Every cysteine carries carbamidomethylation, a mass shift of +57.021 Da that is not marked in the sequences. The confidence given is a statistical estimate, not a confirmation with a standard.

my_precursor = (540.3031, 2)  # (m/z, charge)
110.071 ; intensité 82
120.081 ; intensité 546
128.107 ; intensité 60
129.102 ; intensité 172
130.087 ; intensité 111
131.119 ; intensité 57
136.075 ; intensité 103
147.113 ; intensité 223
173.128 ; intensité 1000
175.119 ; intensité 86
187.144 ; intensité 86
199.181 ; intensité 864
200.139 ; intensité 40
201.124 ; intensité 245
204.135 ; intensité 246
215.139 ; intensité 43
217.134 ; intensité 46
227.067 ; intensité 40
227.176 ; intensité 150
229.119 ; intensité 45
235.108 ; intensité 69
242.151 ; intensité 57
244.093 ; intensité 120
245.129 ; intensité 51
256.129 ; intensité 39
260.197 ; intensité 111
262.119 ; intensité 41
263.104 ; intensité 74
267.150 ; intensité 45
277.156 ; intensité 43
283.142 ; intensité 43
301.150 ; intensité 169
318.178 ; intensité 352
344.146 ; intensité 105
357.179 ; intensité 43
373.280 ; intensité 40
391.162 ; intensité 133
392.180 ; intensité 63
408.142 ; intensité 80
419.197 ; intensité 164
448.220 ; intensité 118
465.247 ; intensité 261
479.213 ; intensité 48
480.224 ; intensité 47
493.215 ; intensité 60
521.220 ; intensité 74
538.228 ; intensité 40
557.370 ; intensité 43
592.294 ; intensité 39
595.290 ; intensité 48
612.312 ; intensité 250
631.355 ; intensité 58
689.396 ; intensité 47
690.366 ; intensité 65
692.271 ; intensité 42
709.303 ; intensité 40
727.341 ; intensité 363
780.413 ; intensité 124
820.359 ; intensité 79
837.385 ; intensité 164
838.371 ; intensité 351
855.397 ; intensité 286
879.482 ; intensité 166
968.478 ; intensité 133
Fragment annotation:
y1: 147.11
y2: 260.20
y3: 373.28
y6: 780.41
y7: 879.48
b2: 201.12
y1-H2O: 129.10
y1-NH3: 130.09
a2: 173.13
int VED: 344.15
int DYL: 392.18
int EDY: 408.14
imm(Y): 136.08
Best hit: SIVEDYLLK
P(correct): 99%
Modified residues: none
Molecular formula: C50H82N10O16
Calculated mass: 1078.5910 Da
Mass error: +0.6 ppm
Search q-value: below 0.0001
Source protein: Pleckstrin homology domain-containing family G member 3 (PLEKHG3, A1L390)
Taxon: Homo sapiens
Stretches of unproven order: S1-I2, E4-Y6
Probable co-eluting peptide: LLQDFFNGK [z=2] - y2 204.14, b2 227.18, y3 318.18, y4 465.25, y5 612.31, y6 727.34, y7 855.40, y8 968.48

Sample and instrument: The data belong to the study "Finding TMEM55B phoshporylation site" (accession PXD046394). The sample is from Homo sapiens. The study asks how the lysosomal protein TMEM55B responds to oxidative stress, including its interactors, phosphorylation and ubiquitination. GFP-tagged wild-type TMEM55B was pulled down from U2OS cells treated with or without sodium arsenite, and the bound proteins were identified by mass spectrometry. Sample details: strain: U2OS; material: cells; genotype: TMEM55B wild type-GFP expression (adenovirus); treatment: sodium arsenite; dose: 300 µM; time: 2 h; extract: GFP pull-down, gel band, chymotrypsin digest. How were the spectra acquired? On Orbitrap Fusion Lumos, using HCD.